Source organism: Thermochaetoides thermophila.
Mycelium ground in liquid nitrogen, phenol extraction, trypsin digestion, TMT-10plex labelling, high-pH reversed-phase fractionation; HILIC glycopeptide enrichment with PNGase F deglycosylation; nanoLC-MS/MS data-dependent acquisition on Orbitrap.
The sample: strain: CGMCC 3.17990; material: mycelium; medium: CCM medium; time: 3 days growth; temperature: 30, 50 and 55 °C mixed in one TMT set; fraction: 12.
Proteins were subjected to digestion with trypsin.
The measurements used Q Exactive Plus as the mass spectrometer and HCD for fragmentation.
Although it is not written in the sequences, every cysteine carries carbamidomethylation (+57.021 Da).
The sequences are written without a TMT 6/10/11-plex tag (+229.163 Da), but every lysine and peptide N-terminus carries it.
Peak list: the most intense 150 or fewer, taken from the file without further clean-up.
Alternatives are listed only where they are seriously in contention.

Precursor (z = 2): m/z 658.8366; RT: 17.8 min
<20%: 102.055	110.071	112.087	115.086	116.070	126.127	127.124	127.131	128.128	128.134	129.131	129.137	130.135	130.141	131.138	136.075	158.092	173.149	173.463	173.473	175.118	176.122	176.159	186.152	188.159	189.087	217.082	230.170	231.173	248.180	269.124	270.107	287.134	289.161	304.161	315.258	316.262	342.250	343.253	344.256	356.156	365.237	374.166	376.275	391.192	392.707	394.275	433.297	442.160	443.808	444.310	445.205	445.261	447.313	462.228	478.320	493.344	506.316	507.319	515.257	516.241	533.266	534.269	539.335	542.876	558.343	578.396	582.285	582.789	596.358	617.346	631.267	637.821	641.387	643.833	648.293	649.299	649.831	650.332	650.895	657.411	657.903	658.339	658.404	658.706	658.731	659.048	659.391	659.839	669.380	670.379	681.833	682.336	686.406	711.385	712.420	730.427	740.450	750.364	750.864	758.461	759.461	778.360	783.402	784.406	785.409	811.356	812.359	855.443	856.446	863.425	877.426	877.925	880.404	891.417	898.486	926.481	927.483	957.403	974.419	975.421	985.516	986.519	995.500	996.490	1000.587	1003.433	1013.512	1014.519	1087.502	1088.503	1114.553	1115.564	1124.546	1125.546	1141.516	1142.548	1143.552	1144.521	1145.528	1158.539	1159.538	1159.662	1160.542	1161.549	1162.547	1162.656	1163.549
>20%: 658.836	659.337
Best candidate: LYYDAASER (99%)
Molecular formula: C56[13C]4H90N13[15N]O19 | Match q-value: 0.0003 | Order not fixed by the main ion series: none
Ions assigned: imm E (102.055), imm R-NH3 (112.087), reporter ion (126.127), reporter ion (127.124), reporter ion (127.131), reporter ion (128.128), reporter ion (128.134), reporter ion (129.131), reporter ion (129.137), reporter ion (130.135), reporter ion (130.141), reporter ion (131.138), imm Y (136.075), y(1)-NH3 (158.092), y(1) (175.118), y(1) isotope (176.122), internal SE-CO (189.087), internal SE (217.082), intact tag (230.170), intact tag isotope (231.173), y(2)-NH3 (287.134), y(2) (304.161), a(1) (315.258), a(1) isotope (316.262), b(1) (343.253), b(1) isotope (344.256), y(3)-NH3 (374.166), y(3) (391.192), internal YYD (442.160), y(4)-NH3 (445.205), y(4) (462.228), a(2) (478.320), b(2) (506.316), b(2) isotope (507.319), y(5)-H2O (515.257), y(5)-NH3 (516.241), y(5) (533.266), y(5) isotope (534.269), y(6)-NH3 (631.267), a(3) (641.387), y(6) (648.293), y(6) isotope (649.299), p-H2O++ (649.831), p-H2O++ isotope (650.332), p++ (658.836), p++ isotope (659.337), p++ 2nd isotope (659.839), b(3) (669.380), b(4) (784.406), b(4) isotope (785.409), y(7) (811.356), y(7) isotope (812.359), b(5) (855.443), b(5) isotope (856.446), a(6) (898.486), b(6) (926.481), b(6) isotope (927.483), y(8) (974.419), y(8) isotope (975.421), a(7) (985.516), a(7) isotope (986.519), b(7)-H2O (995.500), b(7) (1013.512), b(7) isotope (1014.519), a(8) (1114.553), a(8) isotope (1115.564), b(8)-H2O (1124.546), b(8)-H2O isotope (1125.546), b(8) (1142.548), b(8) isotope (1143.552)